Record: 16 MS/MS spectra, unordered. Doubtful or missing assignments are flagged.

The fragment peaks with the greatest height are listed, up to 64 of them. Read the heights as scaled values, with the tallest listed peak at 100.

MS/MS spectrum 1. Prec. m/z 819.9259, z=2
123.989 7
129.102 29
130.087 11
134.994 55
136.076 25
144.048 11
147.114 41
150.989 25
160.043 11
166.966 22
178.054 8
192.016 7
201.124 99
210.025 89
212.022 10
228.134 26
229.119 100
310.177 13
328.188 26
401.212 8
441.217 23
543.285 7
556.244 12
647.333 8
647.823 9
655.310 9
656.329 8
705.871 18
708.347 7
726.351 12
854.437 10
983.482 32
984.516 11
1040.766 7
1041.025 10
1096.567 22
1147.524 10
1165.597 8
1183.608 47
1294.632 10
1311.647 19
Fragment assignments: y1+ +K = 147.114; y2+ +Y = 310.177; y3+ +M = 441.217; y4+ +D = 556.244; y5+ +V = 655.310; y6+ +A = 726.351; y7+ +K = 854.437; y8+ +E = 983.482; y9+ +L = 1096.567; y10+ +S = 1183.608; y11+ +Q = 1311.647; y11++ = 656.329; y12++ +V = 705.871; b2+ +DI = 229.119; b3+ +V = 328.188; b5+ +QS = 543.285; y1-H2O+ = 129.102; y1-NH3+ = 130.087; y6-H2O+ = 708.347; y10-H2O+ = 1165.597; y11-NH3+ = 1294.632; y11-H2O++ = 647.333; y11-NH3++ = 647.823; a2+ = 201.124; int VQ = 228.134; imm Y = 136.076
Leading candidate: DIVQSLEKAVDMYK
Certainty: confident, 99%
Also possible: nothing close

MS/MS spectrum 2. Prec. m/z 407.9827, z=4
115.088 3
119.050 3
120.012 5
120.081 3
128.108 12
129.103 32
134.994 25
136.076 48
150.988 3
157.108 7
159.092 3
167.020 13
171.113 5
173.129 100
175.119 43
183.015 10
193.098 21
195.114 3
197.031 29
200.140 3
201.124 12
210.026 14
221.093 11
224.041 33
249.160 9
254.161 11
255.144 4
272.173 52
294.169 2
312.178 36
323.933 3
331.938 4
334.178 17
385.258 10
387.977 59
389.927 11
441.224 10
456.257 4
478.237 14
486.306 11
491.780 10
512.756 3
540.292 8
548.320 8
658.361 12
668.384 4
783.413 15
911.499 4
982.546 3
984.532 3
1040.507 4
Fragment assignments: -
Leading candidate: no peptide assigned

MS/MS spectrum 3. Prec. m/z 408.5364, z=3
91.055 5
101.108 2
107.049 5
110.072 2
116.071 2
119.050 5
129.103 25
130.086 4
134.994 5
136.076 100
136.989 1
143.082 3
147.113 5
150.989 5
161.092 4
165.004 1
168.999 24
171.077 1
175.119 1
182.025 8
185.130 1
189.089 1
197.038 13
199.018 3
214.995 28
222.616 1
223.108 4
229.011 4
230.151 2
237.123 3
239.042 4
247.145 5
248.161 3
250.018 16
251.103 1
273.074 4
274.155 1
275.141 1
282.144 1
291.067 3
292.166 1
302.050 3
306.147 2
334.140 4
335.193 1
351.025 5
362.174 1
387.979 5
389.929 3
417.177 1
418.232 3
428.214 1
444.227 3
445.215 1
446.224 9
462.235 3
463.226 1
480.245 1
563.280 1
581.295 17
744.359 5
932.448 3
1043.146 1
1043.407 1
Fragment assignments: y1+ +K = 147.113; y2+ +T = 248.161; y3+ +S = 335.193; y4+ +T(-h2o) = 418.232; y5+ +Y = 581.295; y6+ +Y = 744.359; y8+ +ST = 932.448; b2+ +KY = 292.166; b4+ +ST = 480.245; b7++ +YYT(-h2o) = 445.215; y1-H2O+ = 129.103; y1-NH3+ = 130.086; y2-H2O+ = 230.151; y2-NH3++ = 116.071; y5-H2O+ = 563.280; y5-H2O++ = 282.144; b2-H2O+ = 274.155; b2-NH3+ = 275.141; b3-NH3+ = 362.174; b4-H2O+ = 462.235; b4-NH3+ = 463.226; a1+ = 101.108; int T(-h2o)S-CO = 143.082; int ST-CO = 161.092; int T(-h2o)S = 171.077; int ST = 189.089; int YS-CO = 223.108; int YS = 251.103; int YT(-h2o)S = 334.140; imm Y = 136.076
Leading candidate: KYSTYYT(-h2o)STK
Certainty: probable, 85%
Also possible: something else, unlikely, 15%

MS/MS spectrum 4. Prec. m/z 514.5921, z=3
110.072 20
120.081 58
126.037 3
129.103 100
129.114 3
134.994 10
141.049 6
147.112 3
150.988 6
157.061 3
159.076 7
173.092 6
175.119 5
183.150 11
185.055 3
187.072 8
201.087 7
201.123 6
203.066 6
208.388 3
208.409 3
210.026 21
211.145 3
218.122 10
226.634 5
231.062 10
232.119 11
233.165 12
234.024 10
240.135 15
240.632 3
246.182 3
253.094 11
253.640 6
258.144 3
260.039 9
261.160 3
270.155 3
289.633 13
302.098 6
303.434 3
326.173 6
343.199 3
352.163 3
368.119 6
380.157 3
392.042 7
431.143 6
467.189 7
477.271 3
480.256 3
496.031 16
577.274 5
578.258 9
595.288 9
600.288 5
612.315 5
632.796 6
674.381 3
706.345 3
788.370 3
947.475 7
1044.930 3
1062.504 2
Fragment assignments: y1+ +K = 147.112; y2+ +E(-h2o) = 258.144; y8+ = 947.475; y9+ +D = 1062.504; y10++ +H = 600.288; b3+ +KVD = 343.199; b4+ +H = 480.256; b4++ = 240.632; b5+ +D = 595.288; y1-H2O+ = 129.103; y2-H2O+ = 240.135; b2-NH3+ = 211.145; b3-NH3+ = 326.173; b4-NH3++ = 232.119; b5-H2O+ = 577.274; b5-NH3+ = 578.258; b5-NH3++ = 289.633; b6-NH3+ = 706.345; int DDA = 302.098; int VDH = 352.163; int DHD = 368.119; int VDHD = 467.189; imm H = 110.072; imm F = 120.081
Leading candidate: KVDHDKFLDDAE(-h2o)K
Certainty: unlikely, 30%
Also possible: something else, likely, 70%

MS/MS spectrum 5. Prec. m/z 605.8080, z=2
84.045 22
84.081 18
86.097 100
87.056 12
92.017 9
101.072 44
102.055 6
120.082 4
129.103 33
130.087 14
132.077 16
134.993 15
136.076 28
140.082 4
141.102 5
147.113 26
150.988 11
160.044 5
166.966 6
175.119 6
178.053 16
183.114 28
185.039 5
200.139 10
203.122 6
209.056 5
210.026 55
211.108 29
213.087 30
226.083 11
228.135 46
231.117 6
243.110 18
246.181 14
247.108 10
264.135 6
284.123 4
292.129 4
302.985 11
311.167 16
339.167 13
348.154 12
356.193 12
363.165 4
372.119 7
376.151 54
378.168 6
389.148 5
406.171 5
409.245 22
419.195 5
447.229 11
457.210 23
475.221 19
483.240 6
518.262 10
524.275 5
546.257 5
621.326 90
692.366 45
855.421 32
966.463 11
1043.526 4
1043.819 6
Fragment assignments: y1+ +K = 147.113; y2+ +V = 246.181; y3+ +Y = 409.245; y4+ +D = 524.275; y5+ +P = 621.326; y5++ = 311.167; y6+ +A = 692.366; y7+ +Y = 855.421; b2+ +LN = 228.135; b3+ +Q = 356.193; y1-H2O+ = 129.103; y1-NH3+ = 130.087; y8-NH3+ = 966.463; y8-H2O++ = 483.240; b2-NH3+ = 211.108; b3-NH3+ = 339.167; a2+ = 200.139; int PD = 213.087; int NQ = 243.110; int QY-CO = 264.135; int APD = 284.123; int QY = 292.129; int QYA = 363.165; int PDY = 376.151; int DYV = 378.168; int NQY = 406.171; int PDYV = 475.221; imm Q-NH3 = 84.045; imm K-NH3 = 84.081; imm L/I = 86.097; imm N = 87.056; imm Q = 101.072; imm Y = 136.076
Leading candidate: LNQYAPDYVK
Certainty: confident, 99%
Also possible: nothing close

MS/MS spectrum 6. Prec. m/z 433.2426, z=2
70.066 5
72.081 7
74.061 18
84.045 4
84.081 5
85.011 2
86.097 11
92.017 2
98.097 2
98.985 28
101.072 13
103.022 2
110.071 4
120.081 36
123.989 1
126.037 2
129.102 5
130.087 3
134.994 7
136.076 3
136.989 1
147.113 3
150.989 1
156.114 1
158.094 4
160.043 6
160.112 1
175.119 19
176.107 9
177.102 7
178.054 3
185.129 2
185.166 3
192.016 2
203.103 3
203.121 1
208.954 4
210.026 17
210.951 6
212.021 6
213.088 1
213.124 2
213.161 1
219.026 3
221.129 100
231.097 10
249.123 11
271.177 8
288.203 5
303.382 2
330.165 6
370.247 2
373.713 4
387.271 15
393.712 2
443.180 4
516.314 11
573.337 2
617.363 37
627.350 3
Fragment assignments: y1+ +R = 175.119; y2+ +L = 288.203; y3+ +V = 387.271; y4+ +E = 516.314; y5+ +T = 617.363; b2+ +TF = 249.123; y1-NH3+ = 158.094; y2-NH3+ = 271.177; y3-NH3+ = 370.247; y6-H2O++ = 373.713; a1+ = 74.061; a2+ = 221.129; int VL-CO = 185.166; int TE-CO = 203.103; int TE-H2O = 213.088; int VL = 213.161; int TE = 231.097; int TEV = 330.165; imm V = 72.081; imm E-H2O = 84.045; imm L/I = 86.097; imm F = 120.081
Leading candidate: TFTEVLR
Certainty: confident, 98%
Also possible: nothing close

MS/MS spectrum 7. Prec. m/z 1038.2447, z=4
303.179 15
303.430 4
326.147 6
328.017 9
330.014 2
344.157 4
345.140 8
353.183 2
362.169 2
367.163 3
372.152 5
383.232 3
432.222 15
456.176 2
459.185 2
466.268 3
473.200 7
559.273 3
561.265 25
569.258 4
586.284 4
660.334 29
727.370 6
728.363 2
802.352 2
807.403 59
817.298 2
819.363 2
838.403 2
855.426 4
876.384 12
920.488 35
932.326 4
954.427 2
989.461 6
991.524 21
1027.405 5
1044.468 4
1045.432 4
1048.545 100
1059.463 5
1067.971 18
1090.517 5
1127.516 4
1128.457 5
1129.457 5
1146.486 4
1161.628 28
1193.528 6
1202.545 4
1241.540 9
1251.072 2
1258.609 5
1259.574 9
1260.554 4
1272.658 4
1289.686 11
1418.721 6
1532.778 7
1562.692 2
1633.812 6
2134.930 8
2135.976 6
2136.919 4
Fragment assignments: y2+ +QR = 303.179; y3+ +E = 432.222; y4+ +E = 561.265; y5+ +V = 660.334; y6+ +F = 807.403; y7+ +L = 920.488; y8+ +A = 991.524; y9+ +G = 1048.545; y10+ +L = 1161.628; y11+ +Q = 1289.686; y12+ +E = 1418.721; y13+ +N = 1532.778; y14+ +T = 1633.812; b5+ = 344.157; b6+ +N(deam) = 459.185; b9+ +NED = 817.298; b10+ +D = 932.326; b21+ = 2134.930; b21++ = 1067.971; b24++ +PAT = 1202.545; y11-NH3+ = 1272.658; b5-H2O+ = 326.147; b11-H2O+ = 1027.405; b12-H2O+ = 1128.457; b13-H2O+ = 1241.540; b24-H2O++ = 1193.528; int TNE = 345.140; int EQN = 372.152; int PATI = 383.232; int TNEQ = 473.200; b12-H2O+ iso1 = 1129.457
Leading candidate: AGGGTN(deam)NEDDLTLGGKEQNFDPATITNEQLGALFVEEQR
Certainty: probable, 85%
Also possible: AGGGTNN(deam)EDDLTLGGKEQNFDPATITNEQLGALFVEEQR, unlikely, 15%
Too few site-determining ions to place the modification firmly.

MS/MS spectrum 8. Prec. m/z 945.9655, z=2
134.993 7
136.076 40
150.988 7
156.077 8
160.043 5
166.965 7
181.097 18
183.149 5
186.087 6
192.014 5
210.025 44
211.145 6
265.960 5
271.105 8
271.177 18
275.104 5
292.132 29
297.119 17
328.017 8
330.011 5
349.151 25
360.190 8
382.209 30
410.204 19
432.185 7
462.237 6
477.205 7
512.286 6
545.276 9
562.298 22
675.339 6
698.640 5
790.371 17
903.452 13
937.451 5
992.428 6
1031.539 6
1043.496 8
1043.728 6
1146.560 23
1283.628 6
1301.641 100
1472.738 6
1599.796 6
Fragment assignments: y1+ +H = 156.077; y2+ +D = 271.105; y4+ +LK = 512.286; y5+ +Y = 675.339; y6+ +D = 790.371; y8+ +SD = 992.428; y11+ +PLV = 1301.641; y15+ = 1599.796; b2+ +YQ = 292.132; b3+ +G = 349.151; b5+ +AG = 477.205; y11-H2O+ = 1283.628; b2-NH3+ = 275.104; prec-NH3++ = 937.451; int IP-CO = 183.149; int QG = 186.087; int IP = 211.145; imm Y = 136.076
Leading candidate: YQGAGIPLVSDDYLKDH
Certainty: confident, 99%
Also possible: nothing close

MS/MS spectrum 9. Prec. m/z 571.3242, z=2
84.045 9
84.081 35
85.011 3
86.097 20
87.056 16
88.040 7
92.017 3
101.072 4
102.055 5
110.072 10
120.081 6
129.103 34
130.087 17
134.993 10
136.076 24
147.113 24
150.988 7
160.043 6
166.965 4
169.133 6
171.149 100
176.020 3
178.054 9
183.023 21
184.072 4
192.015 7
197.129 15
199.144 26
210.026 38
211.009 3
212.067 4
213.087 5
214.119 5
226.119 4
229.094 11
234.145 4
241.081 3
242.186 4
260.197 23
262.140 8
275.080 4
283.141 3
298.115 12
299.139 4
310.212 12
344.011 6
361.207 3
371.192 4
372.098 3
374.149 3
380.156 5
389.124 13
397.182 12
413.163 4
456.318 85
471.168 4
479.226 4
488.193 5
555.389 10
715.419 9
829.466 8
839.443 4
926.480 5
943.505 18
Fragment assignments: y1+ +K = 147.113; y2+ +L = 260.197; y4+ +PV = 456.318; y5+ +V = 555.389; y6+ +C(cam) = 715.419; y7+ +N = 829.466; y8+ +N = 943.505; b2+ +VV = 199.144; y1-H2O+ = 129.103; y1-NH3+ = 130.087; y2-H2O+ = 242.186; y8-NH3+ = 926.480; a2+ = 171.149; int VP-CO = 169.133; int VP = 197.129; int VN = 214.119; int NN = 229.094; int NC(cam) = 275.080; int PVL = 310.212; int NC(cam)V = 374.149; int NNC(cam) = 389.124; int VNNC(cam) = 488.193; imm K-NH3 = 84.081; imm L/I = 86.097; imm N = 87.056
Leading candidate: VVNNC(cam)VPVLK
Certainty: confident, 99%
Also possible: nothing close

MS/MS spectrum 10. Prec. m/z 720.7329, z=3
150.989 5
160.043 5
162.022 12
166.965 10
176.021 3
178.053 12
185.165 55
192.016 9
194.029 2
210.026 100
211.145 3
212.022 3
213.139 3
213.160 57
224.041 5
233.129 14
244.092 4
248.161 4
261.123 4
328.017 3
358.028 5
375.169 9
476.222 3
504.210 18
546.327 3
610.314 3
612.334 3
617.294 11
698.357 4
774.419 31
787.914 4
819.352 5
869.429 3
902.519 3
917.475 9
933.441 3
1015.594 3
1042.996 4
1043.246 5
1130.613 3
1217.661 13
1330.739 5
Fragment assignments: y2+ +TK = 248.161; y5+ +ANL = 546.327; y7+ +PM = 774.419; y8+ +K = 902.519; y9+ +L = 1015.594; y10+ +D = 1130.613; y11+ +S = 1217.661; y12+ +I = 1330.739; y16++ = 917.475; b2+ +VI = 213.160; a2+ = 185.165; int LP = 211.145; int PY-CO = 233.129; int NE = 244.092; int PY = 261.123; int PYN = 375.169; int PYNE = 504.210; int PYNEI = 617.294
Leading candidate: VILPYNEISDLKPMANLTK via the M+1 peak
Certainty: confident, 98%
Also possible: nothing close

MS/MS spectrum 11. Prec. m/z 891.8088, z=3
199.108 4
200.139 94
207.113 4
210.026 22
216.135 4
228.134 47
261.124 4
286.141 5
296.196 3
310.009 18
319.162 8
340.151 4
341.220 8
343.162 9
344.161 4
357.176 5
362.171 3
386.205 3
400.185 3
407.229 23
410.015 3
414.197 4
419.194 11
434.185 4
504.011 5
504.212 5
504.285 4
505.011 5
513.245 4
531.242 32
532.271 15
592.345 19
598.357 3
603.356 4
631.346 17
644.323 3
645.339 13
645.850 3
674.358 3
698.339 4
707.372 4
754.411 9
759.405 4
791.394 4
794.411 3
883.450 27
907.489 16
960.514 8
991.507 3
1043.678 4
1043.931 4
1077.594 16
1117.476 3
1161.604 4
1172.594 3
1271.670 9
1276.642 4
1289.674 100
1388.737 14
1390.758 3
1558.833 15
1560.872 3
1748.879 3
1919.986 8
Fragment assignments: y3+ +PYK = 407.229; y5+ +GK = 592.345; y6+ +D = 707.372; y8+ +SL = 907.489; y10+ +GI = 1077.594; y12+ +PD = 1289.674; y12++ = 645.339; y13+ +V = 1388.737; y15+ +GL = 1558.833; y18++ +PTY = 960.514; b2+ +NI = 228.134; b3+ +I = 341.220; b8+ = 754.411; b12+ = 1172.594; y12-H2O+ = 1271.670; a2+ = 200.139; int PT = 199.108; int PY = 261.124; int IN(deam)G = 286.141; int N(deam)GLG = 343.162; int PTY-H2O = 344.161; int PTY = 362.171; int PTYG = 419.194; int PTYGLV = 631.346
Leading candidate: NIIN(deam)GLGAPTYGLVPDGISLDGKPYK
Certainty: probable, 90%
Also possible: nothing close

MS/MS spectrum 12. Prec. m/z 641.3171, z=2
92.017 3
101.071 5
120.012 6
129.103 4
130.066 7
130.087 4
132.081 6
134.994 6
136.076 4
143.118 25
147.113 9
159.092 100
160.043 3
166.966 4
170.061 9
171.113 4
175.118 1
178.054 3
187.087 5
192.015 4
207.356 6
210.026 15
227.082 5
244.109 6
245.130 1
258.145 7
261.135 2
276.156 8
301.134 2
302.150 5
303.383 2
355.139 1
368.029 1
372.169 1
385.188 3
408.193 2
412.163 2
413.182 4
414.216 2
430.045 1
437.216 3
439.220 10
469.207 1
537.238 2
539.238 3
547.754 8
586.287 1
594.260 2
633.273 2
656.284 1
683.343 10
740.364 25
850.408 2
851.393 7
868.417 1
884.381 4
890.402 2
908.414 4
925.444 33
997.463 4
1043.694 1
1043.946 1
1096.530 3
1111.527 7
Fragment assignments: y1+ +K = 147.113; y2+ +E = 276.156; y3+ +Y = 439.220; y4+ +F = 586.287; y5+ +P = 683.343; y6+ +G = 740.364; y7+ +Q = 868.417; y8+ +G = 925.444; y9+ +W = 1111.527; b2+ +GL = 171.113; b4+ +WG = 414.216; y1-H2O+ = 129.103; y1-NH3+ = 130.087; y2-H2O+ = 258.145; y7-H2O+ = 850.408; y7-NH3+ = 851.393; y8-NH3+ = 908.414; y9-NH3++ = 547.754; a2+ = 143.118; int WG = 244.109; int PF = 245.130; int GPF = 302.150; int WGQ = 372.169; int PFY = 408.193; int PFYE = 537.238; imm Q = 101.071; imm Y = 136.076; imm W = 159.092
Leading candidate: GLWGQGPFYEK
Certainty: confident, 99%
Also possible: nothing close

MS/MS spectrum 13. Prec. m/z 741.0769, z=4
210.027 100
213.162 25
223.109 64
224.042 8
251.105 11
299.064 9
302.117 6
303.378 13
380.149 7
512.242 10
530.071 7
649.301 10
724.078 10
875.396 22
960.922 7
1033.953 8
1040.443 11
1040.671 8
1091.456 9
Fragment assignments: y4+ = 512.242; y5+ +H = 649.301; y7+ +PE = 875.396; y18++ = 1033.953; y19++ +D = 1091.456; b2+ +IV = 213.162; int SYE = 380.149
Leading candidate: IVSYEWDFGDGNKSNEENPEHSYDK via the M+2 peak
Certainty: probable, 90%
Also possible: nothing close

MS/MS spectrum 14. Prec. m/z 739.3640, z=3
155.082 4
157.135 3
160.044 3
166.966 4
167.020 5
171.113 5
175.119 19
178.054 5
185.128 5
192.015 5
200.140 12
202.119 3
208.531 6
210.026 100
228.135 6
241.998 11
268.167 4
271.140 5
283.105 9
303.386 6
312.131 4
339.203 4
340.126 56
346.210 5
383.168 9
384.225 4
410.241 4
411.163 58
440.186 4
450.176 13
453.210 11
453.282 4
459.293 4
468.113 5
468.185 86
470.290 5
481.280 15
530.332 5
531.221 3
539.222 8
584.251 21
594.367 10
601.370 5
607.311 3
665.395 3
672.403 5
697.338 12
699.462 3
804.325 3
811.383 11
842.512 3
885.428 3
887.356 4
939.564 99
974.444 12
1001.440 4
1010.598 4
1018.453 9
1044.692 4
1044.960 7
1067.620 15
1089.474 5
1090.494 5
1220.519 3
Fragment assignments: y1+ +R = 175.119; y3+ +YD = 453.210; y4+ +M = 584.251; y5+ +I = 697.338; y6+ +N = 811.383; y7+ +Y = 974.444; y8+ +D = 1089.474; y9+ +M = 1220.519; b2+ +LG = 171.113; b4+ +VN = 384.225
Leading candidate: LGVNIKIEQ(deam)MDYNIMYDR
Certainty: possible, 60%
Also possible: LGVNIKIEQMDYNIMYDR via the M+1 peak, unlikely, 15%; LGVN(deam)IKIEQMDYNIMYDR, unlikely, 15%
Either deamidation, or the instrument picked a heavier isotope.

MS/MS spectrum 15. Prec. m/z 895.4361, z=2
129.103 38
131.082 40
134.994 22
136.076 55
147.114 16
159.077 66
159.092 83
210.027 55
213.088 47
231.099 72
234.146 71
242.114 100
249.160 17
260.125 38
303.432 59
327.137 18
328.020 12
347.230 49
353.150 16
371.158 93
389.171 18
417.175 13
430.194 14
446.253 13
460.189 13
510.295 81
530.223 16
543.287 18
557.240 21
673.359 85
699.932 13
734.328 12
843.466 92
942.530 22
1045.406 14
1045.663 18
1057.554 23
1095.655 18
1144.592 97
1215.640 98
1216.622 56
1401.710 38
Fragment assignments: y1+ +K = 147.114; y2+ +S = 234.146; y3+ +L = 347.230; y4+ +Y = 510.295; y5+ +Y = 673.359; y7+ +GI = 843.466; y8+ +V = 942.530; y9+ +D = 1057.554; y10+ +S = 1144.592; y11+ +A = 1215.640; y12+ +W = 1401.710; b2+ +SA = 159.077; b3+ +T = 260.125; b4+ +E = 389.171; y1-H2O+ = 129.103; b3-H2O+ = 242.114; b4-H2O+ = 371.158; b5-H2O+ = 557.240; a2+ = 131.082; int TE-H2O = 213.088; int TE = 231.099; int YY = 327.137; imm Y = 136.076; imm W = 159.092
Leading candidate: SATEWASDVGIYYLSK
Certainty: confident, 99%
Also possible: nothing close

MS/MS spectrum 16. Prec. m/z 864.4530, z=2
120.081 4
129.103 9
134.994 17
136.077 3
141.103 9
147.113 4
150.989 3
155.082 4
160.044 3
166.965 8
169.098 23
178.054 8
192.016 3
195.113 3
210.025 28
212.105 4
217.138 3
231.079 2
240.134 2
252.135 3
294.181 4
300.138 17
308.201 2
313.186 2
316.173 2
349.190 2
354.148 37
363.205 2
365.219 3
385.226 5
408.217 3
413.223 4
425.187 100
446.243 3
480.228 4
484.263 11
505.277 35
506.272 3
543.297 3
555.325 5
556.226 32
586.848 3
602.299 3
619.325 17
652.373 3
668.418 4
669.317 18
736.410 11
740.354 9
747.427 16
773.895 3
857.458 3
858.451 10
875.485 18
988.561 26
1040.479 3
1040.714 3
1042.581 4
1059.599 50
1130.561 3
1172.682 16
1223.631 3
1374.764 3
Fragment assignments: y1+ +K = 147.113; y2+ +F = 294.181; y3+ +N = 408.217; y4+ +P = 505.277; y5+ +N = 619.325; y6+ +K = 747.427; y7+ +Q = 875.485; y8+ +I = 988.561; y9+ +A = 1059.599; y10+ +I = 1172.682; y10++ = 586.848; y11++ +M = 652.373; y12+ +A = 1374.764; y13++ +P = 736.410; b3+ +C(pyrocam)IP = 354.148; b4+ +A = 425.187; b5+ +M = 556.226; b6+ +I = 669.317; b7+ +A = 740.354; b11+ = 1223.631; y1-H2O+ = 129.103; y5-NH3+ = 602.299; y7-NH3+ = 858.451; y9-NH3+ = 1042.581; int PA-CO = 141.103; int PA = 169.098; int NP = 212.105; int PAM = 300.138; int AIQ = 313.186; int AMI = 316.173; int IPAM = 413.223; int PAMIA = 484.263; imm F = 120.081
Leading candidate: C(pyrocam)IPAMIAIQKNPNFK
Certainty: likely, 75%
Also possible: something else, unlikely, 25%

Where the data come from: The proteins were cleaved with trypsin. The spectra come from Q Exactive HF, and fragmentation was by HCD.